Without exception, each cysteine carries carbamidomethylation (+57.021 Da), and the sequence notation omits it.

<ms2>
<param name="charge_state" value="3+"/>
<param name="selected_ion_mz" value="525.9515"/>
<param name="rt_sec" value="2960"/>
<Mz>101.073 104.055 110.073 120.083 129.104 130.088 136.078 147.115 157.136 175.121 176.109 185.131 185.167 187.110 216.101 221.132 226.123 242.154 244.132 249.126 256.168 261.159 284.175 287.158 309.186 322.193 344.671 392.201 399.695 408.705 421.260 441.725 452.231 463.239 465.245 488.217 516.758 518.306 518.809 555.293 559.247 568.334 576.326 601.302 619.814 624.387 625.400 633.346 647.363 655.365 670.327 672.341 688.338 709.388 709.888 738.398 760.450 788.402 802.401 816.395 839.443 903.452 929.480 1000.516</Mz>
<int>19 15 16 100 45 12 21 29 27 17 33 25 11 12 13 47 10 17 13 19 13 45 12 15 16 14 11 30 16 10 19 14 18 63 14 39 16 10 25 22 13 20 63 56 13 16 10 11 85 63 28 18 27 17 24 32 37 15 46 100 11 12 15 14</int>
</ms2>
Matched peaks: 147.115 y1 +K, 261.159 y2 +N, 392.201 y3 +M, 463.239 y4 +A, 576.326 y5 +L, 647.363 y6 +A, 760.450 y7 +L, 488.217 b4, 601.302 b5 +L, 688.338 b6 +S, 344.671 b6++, 816.395 b7 +Q, 408.705 b7++, 929.480 b8 +L, 465.245 b8++, 1000.516 b9 +A, 129.104 y1-H2O, 130.088 y1-NH3, 244.132 y2-NH3, 670.327 b6-H2O, 399.695 b7-H2O++, 788.402 a7, 157.136 internal-LA-CO, 185.131 internal-LA, 216.101 internal-SQ, 242.154 internal-QL, 256.168 internal-ALA, 101.073 immonium Q, 104.055 immonium M
Putative IDs:
- SRDELSQLALAMNK (confidence 0.99)
Elemental formula: C65H114N20O23S | Calculated mass: 1574.8086 Da | Cleavages seen: 10 of 13 | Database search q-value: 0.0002 | Protein's organism: Carnobacterium maltaromaticum | Residues the ladder does not order: S1-E4

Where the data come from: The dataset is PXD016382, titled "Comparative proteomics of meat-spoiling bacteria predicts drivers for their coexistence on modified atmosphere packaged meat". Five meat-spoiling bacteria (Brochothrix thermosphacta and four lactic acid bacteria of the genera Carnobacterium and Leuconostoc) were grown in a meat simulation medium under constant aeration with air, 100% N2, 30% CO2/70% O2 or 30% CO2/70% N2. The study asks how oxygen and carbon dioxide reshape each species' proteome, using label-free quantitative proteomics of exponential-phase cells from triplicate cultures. Recorded for this sample: material: bacterial cells; medium: meat simulation medium; time: exponential growth phase. The proteins underwent trypsin digestion. For these measurements the instrument was Q Exactive HF-X and fragmentation was done by HCD.